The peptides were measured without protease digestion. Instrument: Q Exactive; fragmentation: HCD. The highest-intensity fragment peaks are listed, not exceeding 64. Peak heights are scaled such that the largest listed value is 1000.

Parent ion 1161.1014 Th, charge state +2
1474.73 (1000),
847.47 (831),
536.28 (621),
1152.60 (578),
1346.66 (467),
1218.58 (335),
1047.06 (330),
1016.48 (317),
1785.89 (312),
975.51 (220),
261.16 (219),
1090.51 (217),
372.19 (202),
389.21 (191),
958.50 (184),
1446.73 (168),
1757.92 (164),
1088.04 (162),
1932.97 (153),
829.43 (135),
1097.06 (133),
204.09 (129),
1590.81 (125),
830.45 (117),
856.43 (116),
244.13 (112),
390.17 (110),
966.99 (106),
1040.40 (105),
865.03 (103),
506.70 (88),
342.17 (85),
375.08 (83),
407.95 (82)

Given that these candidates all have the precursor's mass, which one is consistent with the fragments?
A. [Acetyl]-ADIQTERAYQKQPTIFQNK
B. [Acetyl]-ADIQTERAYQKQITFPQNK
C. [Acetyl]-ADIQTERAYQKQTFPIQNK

[Acetyl]-ADIQTERAYQKQPTIFQNK, choice A. Matching b and y ions: 16 for A, 14 for B and 14 for C.

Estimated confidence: very high
Marked peaks: 261.16 -> y2; 389.21 -> y3; 536.28 -> y4; 847.47 -> y7; 975.51 -> y8; 1047.06 -> y17(2+); 342.17 -> b3; 856.43 -> b7; 1090.51 -> b9; 1218.58 -> b10; 1346.66 -> b11; 1474.73 -> b12; 1785.89 -> b15; 1932.97 -> b16; 966.99 -> b16(2+); 1088.04 -> b18(2+); 244.13 -> y2-17; 372.19 -> y3-17; 830.45 -> y7-17; 958.50 -> y8-17; 1446.73 -> a12; 1757.92 -> a15; 1152.60 -> parent-17(2+); 390.17 -> int. FQN